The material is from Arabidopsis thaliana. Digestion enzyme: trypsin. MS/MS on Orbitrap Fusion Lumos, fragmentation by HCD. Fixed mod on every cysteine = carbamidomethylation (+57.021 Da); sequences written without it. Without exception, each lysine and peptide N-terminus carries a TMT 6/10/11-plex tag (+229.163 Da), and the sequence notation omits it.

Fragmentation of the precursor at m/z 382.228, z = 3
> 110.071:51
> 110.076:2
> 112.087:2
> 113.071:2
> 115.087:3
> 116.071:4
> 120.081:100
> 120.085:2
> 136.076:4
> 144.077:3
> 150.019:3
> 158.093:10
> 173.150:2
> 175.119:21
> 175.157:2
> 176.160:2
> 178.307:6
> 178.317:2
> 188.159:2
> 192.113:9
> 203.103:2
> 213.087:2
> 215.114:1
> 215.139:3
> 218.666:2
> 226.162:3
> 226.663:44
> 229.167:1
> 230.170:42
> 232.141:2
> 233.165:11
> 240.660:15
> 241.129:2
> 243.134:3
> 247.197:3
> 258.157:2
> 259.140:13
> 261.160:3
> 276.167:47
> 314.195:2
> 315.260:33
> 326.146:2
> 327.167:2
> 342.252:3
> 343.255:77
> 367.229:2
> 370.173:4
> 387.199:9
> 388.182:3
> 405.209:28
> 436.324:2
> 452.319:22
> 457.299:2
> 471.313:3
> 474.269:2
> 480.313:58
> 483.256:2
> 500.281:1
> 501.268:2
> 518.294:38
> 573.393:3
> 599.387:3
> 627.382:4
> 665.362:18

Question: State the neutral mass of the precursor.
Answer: 1143.662 Da, i.e. (m/z − 1.00728) × 3.

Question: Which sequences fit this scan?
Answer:
1. LHFLETR: 99%

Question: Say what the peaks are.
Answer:
- 175.119: y1
- 276.167: y2
- 405.209: y3
- 518.294: y4
- 665.362: y5
- 343.255: b1
- 480.313: b2
- 240.660: b2(2+)
- 627.382: b3
- 314.195: b3(2+)
- 158.093: y1-NH3
- 258.157: y2-H2O
- 259.140: y2-NH3
- 387.199: y3-H2O
- 388.182: y3-NH3
- 500.281: y4-H2O
- 501.268: y4-NH3
- 315.260: a1
- 452.319: a2
- 599.387: a3
- 215.139: int LE-CO
- 233.165: int FL-CO
- 243.134: int LE
- 261.160: int FL
- 110.071: immonium H
- 112.087: immonium R-NH3
- 120.081: immonium F
- 230.170: intact tag

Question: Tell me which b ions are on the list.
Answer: b1, b2 and b3.

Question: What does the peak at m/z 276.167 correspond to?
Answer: The signal at m/z 276.167 corresponds to y2, namely the last 2 residues (TR), charge 1+.

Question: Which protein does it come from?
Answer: ERAD-associated E3 ubiquitin-protein ligase HRD1A (HRD1A, Q9LW77), residues 466 to 472 (shared; other genes: 1).

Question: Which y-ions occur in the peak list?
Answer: y1, y2, y3, y4 and y5.